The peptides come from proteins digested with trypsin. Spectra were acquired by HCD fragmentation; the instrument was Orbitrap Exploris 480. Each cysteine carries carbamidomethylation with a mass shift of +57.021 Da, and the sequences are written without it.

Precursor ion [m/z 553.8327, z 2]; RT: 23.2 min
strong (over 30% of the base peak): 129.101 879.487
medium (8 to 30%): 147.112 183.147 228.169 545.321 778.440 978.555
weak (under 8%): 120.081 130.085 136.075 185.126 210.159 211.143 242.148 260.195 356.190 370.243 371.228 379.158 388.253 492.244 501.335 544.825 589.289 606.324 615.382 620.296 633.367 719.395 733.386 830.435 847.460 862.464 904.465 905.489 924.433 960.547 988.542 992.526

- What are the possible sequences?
  KVTYNIQIK, 99%

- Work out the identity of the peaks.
  y1+ 147.112; y2+ 260.195; y3+ 388.253; y4+ 501.335; y5+ 615.382; y6+ 778.440; y7+ 879.487; y8+ 978.555; b2+ 228.169; b5+ 606.324; b7+ 847.460; b8+ 960.547; y1-H2O+ 129.101; y1-NH3+ 130.085; y3-H2O+ 370.243; y3-NH3+ 371.228; y7-NH3+ 862.464; b2-H2O+ 210.159; b2-NH3+ 211.143; b5-NH3+ 589.289; b7-NH3+ 830.435; p-H2O++ 544.825; int. IQ 242.148; int. NIQ 356.190; int. TYN 379.158; int. TYNI 492.244; imm. Y 136.075